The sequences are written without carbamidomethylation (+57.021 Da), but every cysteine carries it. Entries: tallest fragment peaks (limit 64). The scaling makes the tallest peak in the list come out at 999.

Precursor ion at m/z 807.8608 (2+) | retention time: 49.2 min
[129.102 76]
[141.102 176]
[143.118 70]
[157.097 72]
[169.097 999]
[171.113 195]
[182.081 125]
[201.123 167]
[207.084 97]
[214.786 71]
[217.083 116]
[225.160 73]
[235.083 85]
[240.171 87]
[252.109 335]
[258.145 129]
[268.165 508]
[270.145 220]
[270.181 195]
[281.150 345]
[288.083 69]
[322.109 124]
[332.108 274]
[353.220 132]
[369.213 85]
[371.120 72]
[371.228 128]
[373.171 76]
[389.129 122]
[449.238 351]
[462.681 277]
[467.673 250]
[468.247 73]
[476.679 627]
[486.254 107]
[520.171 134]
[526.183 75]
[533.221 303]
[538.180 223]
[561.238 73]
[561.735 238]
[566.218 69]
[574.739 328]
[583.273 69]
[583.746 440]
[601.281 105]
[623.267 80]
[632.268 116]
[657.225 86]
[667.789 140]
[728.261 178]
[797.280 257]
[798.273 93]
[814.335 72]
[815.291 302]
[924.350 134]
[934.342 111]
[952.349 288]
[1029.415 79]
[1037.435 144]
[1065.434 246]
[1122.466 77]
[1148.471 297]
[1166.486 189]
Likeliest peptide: HNNCMASHLTPAVY, very strong
Modifications: only the fixed ones | Molecular formula: C68H103N21O21S2 | Calculated monoisotopic mass: 1613.7079 Da | Precursor mass error: -0.5 ppm | Backbone bonds with an ion: 11 of 13 | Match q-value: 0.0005 | Neutral mass: 1613.707 Da
Peaks accounted for:
[129.102 76] ?
[141.102 176] internal PA-CO
[143.118 70] internal AV-CO
[157.097 72] ?
[169.097 999] internal PA
[171.113 195] internal AV
[182.081 125] y1
[201.123 167] ?
[207.084 97] ?
[214.786 71] ?
[217.083 116] ?
[225.160 73] ?
[235.083 85] b2-NH3
[240.171 87] ?
[252.109 335] b2
[258.145 129] ?
[268.165 508] internal PAV
[270.145 220] internal TPA
[270.181 195] ?
[281.150 345] y2
[288.083 69] ?
[322.109 124] ?
[332.108 274] ?
[353.220 132] ?
[369.213 85] internal TPAV
[371.120 72] ?
[371.228 128] ?
[373.171 76] ?
[389.129 122] ?
[449.238 351] y4
[462.681 277] ?
[467.673 250] b8-H2O++
[468.247 73] ?
[476.679 627] b8++
[486.254 107] ?
[520.171 134] ?
[526.183 75] b4
[533.221 303] b9++
[538.180 223] ?
[561.238 73] ?
[561.735 238] ?
[566.218 69] ?
[574.739 328] b10-H2O++
[583.273 69] ?
[583.746 440] b10++
[601.281 105] ?
[623.267 80] b11-H2O++
[632.268 116] b11++
[657.225 86] b5
[667.789 140] b12++
[728.261 178] b6
[797.280 257] b7-H2O
[798.273 93] b7-NH3
[814.335 72] ?
[815.291 302] b7
[924.350 134] a8
[934.342 111] b8-H2O
[952.349 288] b8
[1029.415 79] ?
[1037.435 144] a9
[1065.434 246] b9
[1122.466 77] ?
[1148.471 297] b10-H2O
[1166.486 189] b10

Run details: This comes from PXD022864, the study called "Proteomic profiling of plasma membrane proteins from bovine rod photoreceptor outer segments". The study covers Bos taurus and Mus musculus. The proteins were cleaved with trypsin. Fragmentation by HCD; spectra measured on Q Exactive HF.